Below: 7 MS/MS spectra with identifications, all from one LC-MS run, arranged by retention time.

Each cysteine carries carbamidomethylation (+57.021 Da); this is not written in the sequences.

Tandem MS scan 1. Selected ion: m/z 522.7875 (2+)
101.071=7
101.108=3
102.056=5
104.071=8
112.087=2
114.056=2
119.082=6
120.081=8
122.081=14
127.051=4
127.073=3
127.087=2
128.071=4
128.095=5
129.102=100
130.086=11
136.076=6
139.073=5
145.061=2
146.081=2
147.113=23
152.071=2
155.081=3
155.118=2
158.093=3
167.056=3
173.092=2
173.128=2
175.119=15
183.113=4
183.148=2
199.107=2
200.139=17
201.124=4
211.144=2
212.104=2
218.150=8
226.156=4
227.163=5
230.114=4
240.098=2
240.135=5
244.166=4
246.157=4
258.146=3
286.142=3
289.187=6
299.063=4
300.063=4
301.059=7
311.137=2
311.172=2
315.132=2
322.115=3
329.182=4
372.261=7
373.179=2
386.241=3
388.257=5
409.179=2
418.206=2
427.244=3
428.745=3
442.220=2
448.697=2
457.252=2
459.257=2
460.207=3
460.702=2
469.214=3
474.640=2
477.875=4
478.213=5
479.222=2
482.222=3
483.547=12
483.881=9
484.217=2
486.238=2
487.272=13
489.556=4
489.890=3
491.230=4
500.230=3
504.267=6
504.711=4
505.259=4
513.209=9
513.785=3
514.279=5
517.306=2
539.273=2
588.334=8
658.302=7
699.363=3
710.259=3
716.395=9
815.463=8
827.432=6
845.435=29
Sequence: AKEQAEVAAK (secure, 99%)
Modifications: none | Precursor neutral mass: 1043.560 Da | Stretches of unproven order: none
Marked peaks:
  101.071 imm. Q
  101.108 imm. K
  102.056 imm. E
  129.102 y1-H2O+
  130.086 y1-NH3+
  147.113 y1+
  183.113 b2-NH3+
  200.139 b2+
  201.124 y2-NH3+
  218.150 y2+
  289.187 y3+
  311.172 b3-H2O+
  329.182 b3+
  388.257 y4+
  487.272 y9++
  513.785 p-H2O++
  514.279 p-NH3++
  517.306 y5+
  588.334 y6+
  699.363 y7-NH3+
  716.395 y7+
  827.432 b8+
  845.435 y8+

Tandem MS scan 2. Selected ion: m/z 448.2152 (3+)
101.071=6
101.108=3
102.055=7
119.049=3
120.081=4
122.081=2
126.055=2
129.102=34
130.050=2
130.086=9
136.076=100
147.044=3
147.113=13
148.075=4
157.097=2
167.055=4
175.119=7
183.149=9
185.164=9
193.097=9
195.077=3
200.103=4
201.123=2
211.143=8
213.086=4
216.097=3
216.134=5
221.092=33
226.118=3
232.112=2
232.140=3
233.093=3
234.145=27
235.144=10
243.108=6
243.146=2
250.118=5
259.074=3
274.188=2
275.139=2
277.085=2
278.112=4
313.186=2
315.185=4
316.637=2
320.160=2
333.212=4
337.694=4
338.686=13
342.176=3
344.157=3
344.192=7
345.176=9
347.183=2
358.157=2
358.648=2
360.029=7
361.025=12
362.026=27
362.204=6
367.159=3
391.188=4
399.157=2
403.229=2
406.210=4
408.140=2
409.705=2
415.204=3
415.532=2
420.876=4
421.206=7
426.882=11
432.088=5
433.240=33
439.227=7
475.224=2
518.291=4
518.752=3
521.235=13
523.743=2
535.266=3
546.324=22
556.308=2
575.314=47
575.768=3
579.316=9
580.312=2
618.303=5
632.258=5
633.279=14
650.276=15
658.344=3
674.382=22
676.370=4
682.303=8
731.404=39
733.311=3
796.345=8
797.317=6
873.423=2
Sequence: KNYDEM[Oxidation]LAQSK (secure, 99%)
Modifications: oxidation on M6 | Precursor neutral mass: 1341.624 Da | Stretches of unproven order: K1-N2
Marked peaks:
  101.071 imm. Q
  101.108 a1+
  102.055 imm. E
  129.102 y1-H2O+
  130.086 y1-NH3+
  136.076 imm. Y
  147.113 y1+
  216.134 y2-H2O+
  226.118 b2-NH3+
  234.145 y2+
  243.146 b2+
  313.186 int LAQ
  315.185 y6-CH4SO++
  316.637 b5-H2O++
  344.192 y3-H2O+
  345.176 y3-NH3+
  347.183 y6++
  362.204 y3+
  399.157 b6++
  406.210 b3+
  408.140 int YDE
  426.882 p-CH4SO+++
  433.240 y4+
  521.235 b4+
  546.324 y5+
  632.258 b5-H2O+
  650.276 b5+
  733.311 b6-CH4SO+
  797.317 b6+

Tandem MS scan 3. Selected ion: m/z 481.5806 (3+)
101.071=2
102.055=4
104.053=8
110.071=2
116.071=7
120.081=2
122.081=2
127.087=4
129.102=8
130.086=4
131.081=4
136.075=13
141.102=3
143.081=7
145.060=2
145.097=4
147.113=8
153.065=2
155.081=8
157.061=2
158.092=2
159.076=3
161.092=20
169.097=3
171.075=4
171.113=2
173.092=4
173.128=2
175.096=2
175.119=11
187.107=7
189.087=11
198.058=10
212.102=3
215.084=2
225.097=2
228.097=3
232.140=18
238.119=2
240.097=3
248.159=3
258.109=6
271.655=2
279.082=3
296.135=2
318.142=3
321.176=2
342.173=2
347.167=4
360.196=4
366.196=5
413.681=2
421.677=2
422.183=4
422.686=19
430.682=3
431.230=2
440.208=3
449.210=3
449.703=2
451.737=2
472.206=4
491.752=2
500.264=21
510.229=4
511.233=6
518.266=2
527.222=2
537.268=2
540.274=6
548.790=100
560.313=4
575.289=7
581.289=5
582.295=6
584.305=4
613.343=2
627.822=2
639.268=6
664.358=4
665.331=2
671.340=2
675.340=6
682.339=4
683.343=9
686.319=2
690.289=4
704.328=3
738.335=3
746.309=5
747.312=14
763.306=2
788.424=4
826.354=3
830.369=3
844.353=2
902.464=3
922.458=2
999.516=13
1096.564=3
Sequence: TSSAPPNLDEQKR (secure, 99%)
Modifications: none | Precursor neutral mass: 1441.720 Da | Stretches of unproven order: E10-K12
Marked peaks:
  101.071 imm. Q
  102.055 imm. E
  131.081 int SA-CO
  141.102 int AP-CO
  158.092 y1-NH3+
  159.076 int SA
  161.092 a2+
  169.097 int AP
  171.075 b2-H2O+
  175.119 y1+
  189.087 b2+
  212.102 int PN
  258.109 b3-H2O+
  271.655 y4-H2O++
  451.737 y7++
  472.206 int NLDE
  491.752 y8-NH3++
  500.264 y8++
  537.268 int PPNLD
  540.274 y9-NH3++
  548.790 y9++
  560.313 y4+
  584.305 y10++
  627.822 y11++
  671.340 y12++
  675.340 y5+
  788.424 y6+
  902.464 y7+
  999.516 y8+
  1096.564 y9+

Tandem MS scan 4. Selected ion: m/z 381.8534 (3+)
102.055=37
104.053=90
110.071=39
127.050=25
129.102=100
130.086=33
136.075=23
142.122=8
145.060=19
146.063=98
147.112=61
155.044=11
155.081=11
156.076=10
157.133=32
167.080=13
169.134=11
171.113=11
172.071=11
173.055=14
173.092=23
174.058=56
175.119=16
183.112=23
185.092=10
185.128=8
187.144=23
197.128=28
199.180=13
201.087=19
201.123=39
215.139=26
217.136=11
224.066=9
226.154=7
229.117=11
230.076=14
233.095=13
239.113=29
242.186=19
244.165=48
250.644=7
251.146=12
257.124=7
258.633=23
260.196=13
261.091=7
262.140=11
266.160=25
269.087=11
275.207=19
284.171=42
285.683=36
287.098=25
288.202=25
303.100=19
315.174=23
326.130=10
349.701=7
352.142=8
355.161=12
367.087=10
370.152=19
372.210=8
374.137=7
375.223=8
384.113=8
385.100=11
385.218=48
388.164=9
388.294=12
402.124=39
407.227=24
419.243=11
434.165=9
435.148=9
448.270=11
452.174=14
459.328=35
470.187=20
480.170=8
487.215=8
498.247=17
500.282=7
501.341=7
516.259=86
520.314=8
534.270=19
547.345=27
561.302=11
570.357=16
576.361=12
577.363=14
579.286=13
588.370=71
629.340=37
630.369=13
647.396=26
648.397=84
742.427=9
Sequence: DGNDLIMTHK (secure, 99%)
Modifications: none | Precursor neutral mass: 1142.538 Da | Stretches of unproven order: D1-G2
Marked peaks:
  104.053 imm. M
  110.071 imm. H
  129.102 y1-H2O+
  130.086 y1-NH3+
  145.060 a2+
  147.112 y1+
  155.044 b2-H2O+
  173.055 b2+
  258.633 y4++
  266.160 y2-H2O+
  269.087 b3-H2O+
  284.171 y2+
  287.098 b3+
  315.174 y5++
  352.142 int MTH-H2O
  370.152 int MTH
  384.113 b4-H2O+
  385.100 b4-NH3+
  385.218 y3+
  402.124 b4+
  498.247 y4-H2O+
  516.259 y4+
  629.340 y5+
  742.427 y6+

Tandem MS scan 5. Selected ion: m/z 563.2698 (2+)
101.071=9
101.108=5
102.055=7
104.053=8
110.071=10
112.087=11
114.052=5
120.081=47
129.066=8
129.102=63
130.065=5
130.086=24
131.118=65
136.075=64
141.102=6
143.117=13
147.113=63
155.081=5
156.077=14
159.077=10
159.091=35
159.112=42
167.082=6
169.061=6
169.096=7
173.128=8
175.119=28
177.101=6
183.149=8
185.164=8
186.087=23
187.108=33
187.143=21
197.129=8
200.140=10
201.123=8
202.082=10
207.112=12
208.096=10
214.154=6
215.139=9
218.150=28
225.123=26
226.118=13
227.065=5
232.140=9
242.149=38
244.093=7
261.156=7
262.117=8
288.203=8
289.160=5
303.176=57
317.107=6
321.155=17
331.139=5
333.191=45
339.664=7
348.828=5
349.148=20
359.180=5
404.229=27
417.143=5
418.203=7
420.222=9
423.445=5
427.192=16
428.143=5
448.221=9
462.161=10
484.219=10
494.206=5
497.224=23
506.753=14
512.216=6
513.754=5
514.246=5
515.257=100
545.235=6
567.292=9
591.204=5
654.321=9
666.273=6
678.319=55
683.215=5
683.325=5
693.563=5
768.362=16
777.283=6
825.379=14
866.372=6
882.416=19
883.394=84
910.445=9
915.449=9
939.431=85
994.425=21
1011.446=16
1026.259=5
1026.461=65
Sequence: VSGGFYPDGAR (secure, 99%)
Modifications: none | Precursor neutral mass: 1124.525 Da | Stretches of unproven order: G9-A10
Marked peaks:
  112.087 imm. R-NH3
  120.081 imm. F
  136.075 imm. Y
  159.112 a2+
  169.096 b2-H2O+
  175.119 y1+
  187.108 b2+
  202.082 int SGG
  226.118 b3-H2O+
  244.093 int DGA
  262.117 int GGF
  303.176 y3+
  339.664 y6++
  349.148 int SGGF
  418.203 y4+
  420.222 a5+
  448.221 b5+
  515.257 y5+
  678.319 y6+
  825.379 y7+
  882.416 y8+
  939.431 y9+
  1026.461 y10+

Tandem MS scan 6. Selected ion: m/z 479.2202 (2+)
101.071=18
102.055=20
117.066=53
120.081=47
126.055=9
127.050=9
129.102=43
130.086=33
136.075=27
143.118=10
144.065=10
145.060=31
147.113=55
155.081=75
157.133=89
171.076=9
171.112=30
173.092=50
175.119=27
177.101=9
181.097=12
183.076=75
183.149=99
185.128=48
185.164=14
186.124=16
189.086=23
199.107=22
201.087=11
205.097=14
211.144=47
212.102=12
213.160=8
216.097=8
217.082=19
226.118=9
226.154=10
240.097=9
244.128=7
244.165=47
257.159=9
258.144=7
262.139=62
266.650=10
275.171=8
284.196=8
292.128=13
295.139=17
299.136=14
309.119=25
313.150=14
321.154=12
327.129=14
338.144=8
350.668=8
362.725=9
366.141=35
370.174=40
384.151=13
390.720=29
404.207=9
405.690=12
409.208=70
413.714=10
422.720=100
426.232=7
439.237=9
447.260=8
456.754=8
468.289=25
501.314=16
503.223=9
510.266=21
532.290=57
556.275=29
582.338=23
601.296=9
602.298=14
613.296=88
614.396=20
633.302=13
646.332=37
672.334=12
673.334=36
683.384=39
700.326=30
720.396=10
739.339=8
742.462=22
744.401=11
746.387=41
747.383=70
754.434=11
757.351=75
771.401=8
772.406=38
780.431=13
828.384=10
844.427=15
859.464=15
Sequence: EAGSGFFDK (secure, 99%)
Modifications: none | Precursor neutral mass: 956.426 Da | Stretches of unproven order: none
Marked peaks:
  102.055 a1+
  120.081 imm. F
  129.102 y1-H2O+
  130.086 y1-NH3+
  147.113 y1+
  173.092 a2+
  183.076 b2-H2O+
  201.087 b2+
  216.097 int AGS
  240.097 b3-H2O+
  244.128 y2-H2O+
  262.139 y2+
  292.128 int SGF
  327.129 b4-H2O+
  350.668 y6++
  370.174 y7-H2O++
  384.151 b5-H2O+
  405.690 y8-H2O++
  409.208 y3+
  556.275 y4+
  613.296 y5+
  700.326 y6+
  739.339 y7-H2O+
  757.351 y7+
  828.384 y8+
Probable second peptide in the scan: ALVAYYQK, charge 2, m/z 478.27; its peaks: b2+ 185.128, y2+ 275.171, b3+ 284.196, y4+ 601.296, y5+ 672.334, y6+ 771.401

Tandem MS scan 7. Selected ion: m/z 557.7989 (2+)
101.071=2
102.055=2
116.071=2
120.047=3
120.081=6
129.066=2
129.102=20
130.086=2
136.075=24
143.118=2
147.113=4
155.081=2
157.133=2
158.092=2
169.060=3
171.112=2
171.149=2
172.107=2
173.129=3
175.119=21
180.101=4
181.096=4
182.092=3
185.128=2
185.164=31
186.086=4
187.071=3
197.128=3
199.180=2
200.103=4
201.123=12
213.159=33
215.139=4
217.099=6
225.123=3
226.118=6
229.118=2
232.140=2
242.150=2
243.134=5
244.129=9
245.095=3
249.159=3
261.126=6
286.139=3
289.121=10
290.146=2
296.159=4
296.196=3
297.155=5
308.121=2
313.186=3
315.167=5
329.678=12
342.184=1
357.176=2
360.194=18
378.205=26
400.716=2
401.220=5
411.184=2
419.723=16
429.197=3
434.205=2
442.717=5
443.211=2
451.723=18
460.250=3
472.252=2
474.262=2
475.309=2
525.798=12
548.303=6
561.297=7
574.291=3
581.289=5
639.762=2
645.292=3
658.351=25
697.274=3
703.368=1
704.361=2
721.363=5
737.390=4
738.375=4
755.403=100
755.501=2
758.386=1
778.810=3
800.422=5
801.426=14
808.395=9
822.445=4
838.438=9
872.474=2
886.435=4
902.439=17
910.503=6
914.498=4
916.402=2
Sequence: VIM[Oxidation]PPSALDR (secure, 99%)
Modifications: oxidation on M3 | Precursor neutral mass: 1113.583 Da | Stretches of unproven order: V1-I2, A7-L8
Marked peaks:
  157.133 int AL-CO
  158.092 y1-NH3+
  175.119 y1+
  185.128 int AL
  185.164 a2+
  213.159 b2+
  217.099 int M[Oxidation]P-CO
  245.095 int M[Oxidation]P
  261.126 int IM[Oxidation]
  290.146 y2+
  296.196 b3-CH4SO+
  329.678 y6++
  342.184 b3-H2O+
  360.194 b3+
  378.205 y7++
  419.723 y8-CH4SO++
  442.717 y8-H2O++
  443.211 y8-NH3++
  451.723 y8++
  474.262 y4+
  525.798 p-CH4SO++
  561.297 y5+
  581.289 int PPSALD
  658.351 y6+
  737.390 y7-H2O+
  738.375 y7-NH3+
  755.403 y7+
  838.438 y8-CH4SO+
  902.439 y8+
Probable second peptide in the scan: DIGAIYSM[Oxidation]TK, charge 2, m/z 557.78; its peaks: y1+ 147.113, b2+ 229.118, b3+ 286.139, b4+ 357.176, y5+ 645.292, y8+ 886.435

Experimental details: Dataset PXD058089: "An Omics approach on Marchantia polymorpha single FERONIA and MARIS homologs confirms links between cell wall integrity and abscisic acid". The material is from Marchantia polymorpha. Experimental condition: run type: fraction series; material: thallus with rhizoids; pooled conditions: Tak-1, Tak-2, Mpfer-1, Mpmri-1; extract: strong cation exchange fractionation; fraction: SCX fraction 6. The digestion used trypsin. MS/MS on Q Exactive Plus, fragmentation by HCD.